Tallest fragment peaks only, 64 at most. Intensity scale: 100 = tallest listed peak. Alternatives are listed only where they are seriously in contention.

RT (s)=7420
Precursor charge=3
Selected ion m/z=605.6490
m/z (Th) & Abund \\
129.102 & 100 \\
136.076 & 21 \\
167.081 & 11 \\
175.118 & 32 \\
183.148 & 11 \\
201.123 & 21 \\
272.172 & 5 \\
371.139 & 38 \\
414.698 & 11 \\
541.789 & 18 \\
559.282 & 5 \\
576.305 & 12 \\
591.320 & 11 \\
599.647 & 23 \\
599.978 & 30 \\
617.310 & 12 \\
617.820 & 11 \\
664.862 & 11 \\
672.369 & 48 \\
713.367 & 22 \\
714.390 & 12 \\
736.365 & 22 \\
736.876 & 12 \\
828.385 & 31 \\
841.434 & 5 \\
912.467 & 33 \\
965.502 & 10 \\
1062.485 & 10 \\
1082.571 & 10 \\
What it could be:
1. QMQVFVAVAQHQSVSR - very strong
Calculated mass: 1813.9257 Da; Precursor mass error: -0.3 ppm; Protein match: Transcriptional regulator, LysR family (PP_1637, Q88MD6); Residues: 7-22; Organism: Pseudomonas putida; Residues the ladder does not order: Q1-Q3, A7-V8, Q12-S15
Peak identities: 175.118 y1, 371.139 b3-NH3, 541.789 y10++, 559.282 y5-NH3, 576.305 y5, 591.320 y11++, 599.647 p-H2O+++, 599.978 p-NH3+++, 664.862 y12++, 713.367 y6, 714.390 y13++, 841.434 y7, 912.467 y8, 1082.571 y10

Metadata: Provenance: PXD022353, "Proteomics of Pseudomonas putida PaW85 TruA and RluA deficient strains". Sample from Pseudomonas putida KT2440. Sample conditions: strain: PaW85 (KT2440 isogenic); material: whole cells; genotype: wild type; medium: M9 glucose + casamino acids; time: mid-log phase. Digestion was done with trypsin. Data acquired on LTQ Orbitrap XL.